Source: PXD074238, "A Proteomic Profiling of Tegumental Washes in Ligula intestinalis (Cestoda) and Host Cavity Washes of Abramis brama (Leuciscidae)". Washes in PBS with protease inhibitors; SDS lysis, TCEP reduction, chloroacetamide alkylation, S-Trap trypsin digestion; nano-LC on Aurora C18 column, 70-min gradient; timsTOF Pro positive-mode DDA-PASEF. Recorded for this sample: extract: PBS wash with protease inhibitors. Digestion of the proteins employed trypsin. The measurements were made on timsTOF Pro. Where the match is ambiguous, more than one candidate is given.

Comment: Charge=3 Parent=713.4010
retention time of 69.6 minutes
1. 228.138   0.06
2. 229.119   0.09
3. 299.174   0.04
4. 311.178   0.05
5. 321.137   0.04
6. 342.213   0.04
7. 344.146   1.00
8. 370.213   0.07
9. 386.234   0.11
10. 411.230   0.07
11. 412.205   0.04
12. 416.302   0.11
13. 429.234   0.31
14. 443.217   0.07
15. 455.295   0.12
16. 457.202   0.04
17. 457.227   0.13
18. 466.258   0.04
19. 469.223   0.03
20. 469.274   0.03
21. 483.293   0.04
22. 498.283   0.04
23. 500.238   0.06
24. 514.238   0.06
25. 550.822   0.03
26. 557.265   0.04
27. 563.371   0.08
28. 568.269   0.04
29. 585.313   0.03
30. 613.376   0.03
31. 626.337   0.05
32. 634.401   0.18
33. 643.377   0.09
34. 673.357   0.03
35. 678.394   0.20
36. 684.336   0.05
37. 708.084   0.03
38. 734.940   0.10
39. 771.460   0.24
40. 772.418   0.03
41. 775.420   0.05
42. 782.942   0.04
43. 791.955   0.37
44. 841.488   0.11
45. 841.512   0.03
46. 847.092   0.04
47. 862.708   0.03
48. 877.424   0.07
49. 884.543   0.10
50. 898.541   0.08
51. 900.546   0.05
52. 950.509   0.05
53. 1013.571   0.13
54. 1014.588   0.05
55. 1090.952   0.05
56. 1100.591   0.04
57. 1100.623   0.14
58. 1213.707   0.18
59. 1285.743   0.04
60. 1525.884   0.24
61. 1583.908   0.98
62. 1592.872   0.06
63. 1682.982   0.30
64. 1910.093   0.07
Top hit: IDDLVGGLAALSELHAFKLR
Match confidence: 0.99
Modified residues: none | Formula: C97H160N26O28 | Share of listed intensity explained: 56% | Stretches of unproven order: I1-D2, K18-R20
Peak annotations:
1. 228.138   0.06 "?"
2. 229.119   0.09 "b2"
3. 299.174   0.04 "GGLA internal"
4. 311.178   0.05 "?"
5. 321.137   0.04 "?"
6. 342.213   0.04 "?"
7. 344.146   1.00 "b3"
8. 370.213   0.07 "?"
9. 386.234   0.11 "y6(2+)"
10. 411.230   0.07 "?"
11. 412.205   0.04 "?"
12. 416.302   0.11 "y3"
13. 429.234   0.31 "a4"
14. 443.217   0.07 "DDLV internal"
15. 455.295   0.12 "?"
16. 457.202   0.04 "?"
17. 457.227   0.13 "b4"
18. 466.258   0.04 "?"
19. 469.223   0.03 "?"
20. 469.274   0.03 "?"
21. 483.293   0.04 "?"
22. 498.283   0.04 "?"
23. 500.238   0.06 "?"
24. 514.238   0.06 "?"
25. 550.822   0.03 "y9(2+)"
26. 557.265   0.04 "?"
27. 563.371   0.08 "y4"
28. 568.269   0.04 "?"
29. 585.313   0.03 "?"
30. 613.376   0.03 "?"
31. 626.337   0.05 "?"
32. 634.401   0.18 "y5"
33. 643.377   0.09 "?"
34. 673.357   0.03 "?"
35. 678.394   0.20 "y12(2+)"
36. 684.336   0.05 "?"
37. 708.084   0.03 "?"
38. 734.940   0.10 "y13(2+)"
39. 771.460   0.24 "y6"
40. 772.418   0.03 "?"
41. 775.420   0.05 "?"
42. 782.942   0.04 "y15-18(2+)"
43. 791.955   0.37 "y15(2+)"
44. 841.488   0.11 "y16(2+)"
45. 841.512   0.03 "?"
46. 847.092   0.04 "?"
47. 862.708   0.03 "?"
48. 877.424   0.07 "?"
49. 884.543   0.10 "y7"
50. 898.541   0.08 "?"
51. 900.546   0.05 "?"
52. 950.509   0.05 "?"
53. 1013.571   0.13 "y8"
54. 1014.588   0.05 "?"
55. 1090.952   0.05 "?"
56. 1100.591   0.04 "?"
57. 1100.623   0.14 "y9"
58. 1213.707   0.18 "y10"
59. 1285.743   0.04 "?"
60. 1525.884   0.24 "y14"
61. 1583.908   0.98 "?"
62. 1592.872   0.06 "?"
63. 1682.982   0.30 "?"
64. 1910.093   0.07 "y18"